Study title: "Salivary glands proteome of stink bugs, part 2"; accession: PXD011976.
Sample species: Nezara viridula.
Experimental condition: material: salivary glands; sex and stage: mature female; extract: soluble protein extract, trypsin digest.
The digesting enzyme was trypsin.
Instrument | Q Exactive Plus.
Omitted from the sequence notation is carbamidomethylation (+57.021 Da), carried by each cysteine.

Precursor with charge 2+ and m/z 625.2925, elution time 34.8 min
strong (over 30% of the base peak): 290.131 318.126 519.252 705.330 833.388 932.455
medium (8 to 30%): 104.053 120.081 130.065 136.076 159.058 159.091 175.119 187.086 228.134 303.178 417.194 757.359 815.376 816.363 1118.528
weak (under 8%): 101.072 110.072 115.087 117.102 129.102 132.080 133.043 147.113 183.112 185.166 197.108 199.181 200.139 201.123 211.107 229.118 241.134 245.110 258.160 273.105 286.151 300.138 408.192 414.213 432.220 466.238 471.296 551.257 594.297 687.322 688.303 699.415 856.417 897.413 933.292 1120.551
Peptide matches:
1) MWVQWSEQR (99%)
Molecular formula: C56H80N16O15S; Monoisotopic mass: 1248.5710 Da; Precursor mass error: -0.4 ppm; From protein: Cargo transport protein erv29 (NEZAVI_LOCUS11223, A0A9P0HIH6); Protein positions: 46-54; Precursor neutral mass: 1248.570 Da; Residues whose order the peaks leave open: none
Annotation: 101.072: Q immonium, 104.053: M immonium, 159.091: W immonium, 175.119: y1, 200.139: internal-VQ-CO, 228.134: internal-VQ, 286.151: y2-NH3, 290.131: a2, 303.178: y2, 318.126: b2, 408.192: y6-H2O²⁺, 414.213: y3-H2O, 417.194: b3, 432.220: y3, 519.252: y4, 551.257: y8-NH3²⁺, 687.322: y5-H2O, 688.303: y5-NH3, 705.330: y5, 815.376: y6-H2O, 816.363: y6-NH3, 833.388: y6, 932.455: y7, 1118.528: y8